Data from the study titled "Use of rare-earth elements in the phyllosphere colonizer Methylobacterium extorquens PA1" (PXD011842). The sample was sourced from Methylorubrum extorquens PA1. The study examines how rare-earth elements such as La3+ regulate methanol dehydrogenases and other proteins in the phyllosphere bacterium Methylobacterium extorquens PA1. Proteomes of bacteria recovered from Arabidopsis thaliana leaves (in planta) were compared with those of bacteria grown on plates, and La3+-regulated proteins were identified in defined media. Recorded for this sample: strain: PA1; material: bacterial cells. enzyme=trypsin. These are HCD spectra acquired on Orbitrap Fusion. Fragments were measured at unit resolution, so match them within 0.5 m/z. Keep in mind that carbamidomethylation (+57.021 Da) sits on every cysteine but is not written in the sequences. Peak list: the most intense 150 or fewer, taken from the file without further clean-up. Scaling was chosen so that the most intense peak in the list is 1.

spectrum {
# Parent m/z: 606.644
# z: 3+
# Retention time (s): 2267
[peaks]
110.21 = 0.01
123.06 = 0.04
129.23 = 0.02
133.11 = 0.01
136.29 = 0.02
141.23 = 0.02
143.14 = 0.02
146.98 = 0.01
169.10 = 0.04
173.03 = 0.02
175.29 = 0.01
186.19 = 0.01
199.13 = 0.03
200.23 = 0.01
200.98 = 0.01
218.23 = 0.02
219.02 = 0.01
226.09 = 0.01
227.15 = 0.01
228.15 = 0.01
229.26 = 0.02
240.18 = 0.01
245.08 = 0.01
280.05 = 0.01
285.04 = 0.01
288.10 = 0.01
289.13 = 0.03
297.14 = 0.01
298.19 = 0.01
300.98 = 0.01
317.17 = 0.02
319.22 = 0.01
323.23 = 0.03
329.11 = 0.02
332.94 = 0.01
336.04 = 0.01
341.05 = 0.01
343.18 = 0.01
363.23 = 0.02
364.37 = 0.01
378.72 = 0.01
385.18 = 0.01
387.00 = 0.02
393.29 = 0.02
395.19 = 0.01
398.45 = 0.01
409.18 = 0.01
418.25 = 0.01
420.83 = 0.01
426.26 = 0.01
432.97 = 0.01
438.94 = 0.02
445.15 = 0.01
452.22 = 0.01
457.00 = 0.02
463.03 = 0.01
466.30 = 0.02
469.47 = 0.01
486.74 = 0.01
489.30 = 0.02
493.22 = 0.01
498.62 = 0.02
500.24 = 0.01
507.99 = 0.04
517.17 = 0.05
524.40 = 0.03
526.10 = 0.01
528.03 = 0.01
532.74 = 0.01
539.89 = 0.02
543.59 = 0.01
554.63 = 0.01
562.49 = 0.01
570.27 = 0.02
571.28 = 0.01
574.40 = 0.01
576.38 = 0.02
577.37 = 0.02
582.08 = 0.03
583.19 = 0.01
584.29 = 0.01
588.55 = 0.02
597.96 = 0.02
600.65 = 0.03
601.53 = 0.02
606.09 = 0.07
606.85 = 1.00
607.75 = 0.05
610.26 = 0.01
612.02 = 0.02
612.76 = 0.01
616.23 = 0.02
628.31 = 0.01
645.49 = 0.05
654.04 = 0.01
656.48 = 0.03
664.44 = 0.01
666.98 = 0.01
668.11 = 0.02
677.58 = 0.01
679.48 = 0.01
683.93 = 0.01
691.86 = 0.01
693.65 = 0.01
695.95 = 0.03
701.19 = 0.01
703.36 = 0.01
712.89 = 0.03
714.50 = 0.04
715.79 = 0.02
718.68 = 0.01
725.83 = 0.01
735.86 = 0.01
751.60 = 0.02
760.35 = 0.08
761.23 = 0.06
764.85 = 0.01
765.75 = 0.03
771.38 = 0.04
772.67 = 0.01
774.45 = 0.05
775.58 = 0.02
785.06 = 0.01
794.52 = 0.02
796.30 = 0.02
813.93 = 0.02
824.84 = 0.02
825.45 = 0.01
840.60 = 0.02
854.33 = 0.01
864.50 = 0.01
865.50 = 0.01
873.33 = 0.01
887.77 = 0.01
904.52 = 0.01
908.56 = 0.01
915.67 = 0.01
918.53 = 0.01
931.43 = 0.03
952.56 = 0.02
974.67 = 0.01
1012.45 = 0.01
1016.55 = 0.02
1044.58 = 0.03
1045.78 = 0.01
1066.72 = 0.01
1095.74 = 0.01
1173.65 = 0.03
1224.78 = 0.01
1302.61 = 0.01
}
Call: ARVTVEDCIEKVENR
Confidence in the match: confident
Mods: only the fixed ones
Molecular formula: C74H128N24O27S
Matched intensity: 17%
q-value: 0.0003
Source protein: DNA-directed RNA polymerase subunit omega (rpoZ, A9VYZ2)
Taxon: Methylorubrum extorquens
Peaks accounted for:
175.29	y1+
228.15	b2+
289.13	y2+
323.23	y5++
418.25	y3+
466.30	b8++
517.17	y4+
524.40	y8++
582.08	y9++
600.65	precursor-H2O+++
645.49	y5+
656.48	b6+
695.95	y11++
701.19	b12++
765.75	b13++
771.38	b7+
774.45	y6+
775.58	y6+ iso1
931.43	b8+
1044.58	b9+
1173.65	b10+